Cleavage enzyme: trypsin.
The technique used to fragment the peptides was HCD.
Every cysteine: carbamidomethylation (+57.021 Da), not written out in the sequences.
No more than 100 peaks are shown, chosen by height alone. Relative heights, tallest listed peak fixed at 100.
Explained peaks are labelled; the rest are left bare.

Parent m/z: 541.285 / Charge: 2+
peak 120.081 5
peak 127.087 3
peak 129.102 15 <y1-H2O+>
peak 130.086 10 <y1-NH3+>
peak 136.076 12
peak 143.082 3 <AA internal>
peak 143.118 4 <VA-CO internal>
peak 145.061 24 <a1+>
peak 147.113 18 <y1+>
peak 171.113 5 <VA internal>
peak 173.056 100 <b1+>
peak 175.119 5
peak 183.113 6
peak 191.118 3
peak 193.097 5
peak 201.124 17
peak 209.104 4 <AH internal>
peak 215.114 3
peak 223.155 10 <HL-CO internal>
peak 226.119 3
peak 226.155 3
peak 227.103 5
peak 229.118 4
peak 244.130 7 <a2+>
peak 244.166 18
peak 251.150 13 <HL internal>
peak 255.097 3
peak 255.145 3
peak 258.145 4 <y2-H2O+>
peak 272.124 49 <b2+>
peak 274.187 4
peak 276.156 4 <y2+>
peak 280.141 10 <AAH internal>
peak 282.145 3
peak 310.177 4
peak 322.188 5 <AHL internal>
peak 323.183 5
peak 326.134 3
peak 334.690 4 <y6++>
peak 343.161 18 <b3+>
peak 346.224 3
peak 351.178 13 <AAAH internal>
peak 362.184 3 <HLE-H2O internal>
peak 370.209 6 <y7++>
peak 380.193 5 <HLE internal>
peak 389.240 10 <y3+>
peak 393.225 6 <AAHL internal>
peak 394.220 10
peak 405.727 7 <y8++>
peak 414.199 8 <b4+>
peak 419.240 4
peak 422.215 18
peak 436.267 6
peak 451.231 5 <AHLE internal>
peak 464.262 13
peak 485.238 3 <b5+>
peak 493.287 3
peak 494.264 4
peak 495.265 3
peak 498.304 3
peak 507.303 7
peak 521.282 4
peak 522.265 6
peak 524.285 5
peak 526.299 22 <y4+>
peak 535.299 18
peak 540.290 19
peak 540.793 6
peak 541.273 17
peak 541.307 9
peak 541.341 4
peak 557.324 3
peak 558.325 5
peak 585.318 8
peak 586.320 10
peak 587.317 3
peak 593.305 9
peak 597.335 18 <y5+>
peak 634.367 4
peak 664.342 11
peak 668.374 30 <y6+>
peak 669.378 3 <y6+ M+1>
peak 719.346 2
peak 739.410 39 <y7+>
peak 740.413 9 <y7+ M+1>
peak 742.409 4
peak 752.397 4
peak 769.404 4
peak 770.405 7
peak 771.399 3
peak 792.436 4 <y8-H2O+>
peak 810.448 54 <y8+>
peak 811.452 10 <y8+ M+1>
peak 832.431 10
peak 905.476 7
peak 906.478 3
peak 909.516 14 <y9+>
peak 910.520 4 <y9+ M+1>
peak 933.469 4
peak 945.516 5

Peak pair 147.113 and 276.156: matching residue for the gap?
The peaks are 129.043 apart, matching glutamate (E) with residue mass 129.043.

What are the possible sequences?
1. [Carbamyl]-EVAAAAHLEK (confidence 0.99)

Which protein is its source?
Phosphoprotein associated with glycosphingolipid-enriched microdomains 1 (PAG1, Q9NWQ8), residues 189 to 198.